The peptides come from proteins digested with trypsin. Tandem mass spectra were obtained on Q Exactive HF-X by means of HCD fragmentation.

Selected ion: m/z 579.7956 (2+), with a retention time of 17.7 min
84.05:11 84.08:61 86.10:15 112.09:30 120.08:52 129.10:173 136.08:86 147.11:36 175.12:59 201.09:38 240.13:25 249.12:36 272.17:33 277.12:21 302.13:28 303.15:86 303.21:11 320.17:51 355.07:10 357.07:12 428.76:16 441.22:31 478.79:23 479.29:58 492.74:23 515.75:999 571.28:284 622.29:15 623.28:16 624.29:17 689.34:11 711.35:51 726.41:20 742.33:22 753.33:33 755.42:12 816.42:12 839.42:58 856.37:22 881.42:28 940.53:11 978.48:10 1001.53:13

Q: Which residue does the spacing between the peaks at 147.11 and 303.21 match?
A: That is a gap of 156.10, so it matches arginine (R) (residue mass 156.10).

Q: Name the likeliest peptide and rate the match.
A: YRQYMNRK
ID confidence: very high, 98%

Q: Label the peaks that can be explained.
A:
147.11  y1 +K
303.21  y2 +R
839.42  y6
320.17  b2 +YR
742.33  b5 +QYM
856.37  b6 +N
129.10  y1-H2O
978.48  y7-NH3
303.15  b2-NH3
571.28  precursor-NH3^2
84.05  imm(Q-NH3)
84.08  imm(K-NH3)
112.09  imm(R-NH3)
136.08  imm(Y)